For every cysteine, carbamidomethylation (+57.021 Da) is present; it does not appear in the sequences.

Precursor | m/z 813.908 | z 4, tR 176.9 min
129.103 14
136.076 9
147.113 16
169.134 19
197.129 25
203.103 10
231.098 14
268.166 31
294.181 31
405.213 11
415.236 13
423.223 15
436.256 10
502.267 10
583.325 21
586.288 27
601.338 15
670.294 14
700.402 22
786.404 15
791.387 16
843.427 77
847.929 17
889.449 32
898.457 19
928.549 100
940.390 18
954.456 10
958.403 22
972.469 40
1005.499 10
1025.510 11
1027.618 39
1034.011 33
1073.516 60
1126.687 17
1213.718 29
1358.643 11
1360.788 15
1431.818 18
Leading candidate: NW[Trp->Kynurenin]HEVNSSPSKPTILTVDGLTEGSLYEFK (prob. 0.80)
Neutral mass: 3251.603 Da
Peak identities:
- 129.103: y1-H2O
- 136.076: immonium Y
- 147.113: y1
- 203.103: TE-CO internal
- 231.098: TE internal
- 294.181: y2
- 405.213: y3-H2O
- 423.223: y3
- 586.288: y4
- 670.294: b5
- 786.404: y6
- 791.387: b14²⁺
- 843.427: y7
- 847.929: b15²⁺
- 889.449: b16-H2O²⁺
- 898.457: b16²⁺
- 940.390: b8-H2O
- 954.456: y8-H2O
- 958.403: b8
- 972.469: y8
- 1005.499: b18²⁺
- 1034.011: b19²⁺
- 1073.516: y9
- 1358.643: y12

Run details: The biological source of the sample is Homo sapiens. Recorded for this sample: run type: pooled QC; method: Q Exactive HF-X, label-free data-dependent acquisition, unfractionated. Proteins were subjected to digestion with trypsin. Fragmentation | HCD.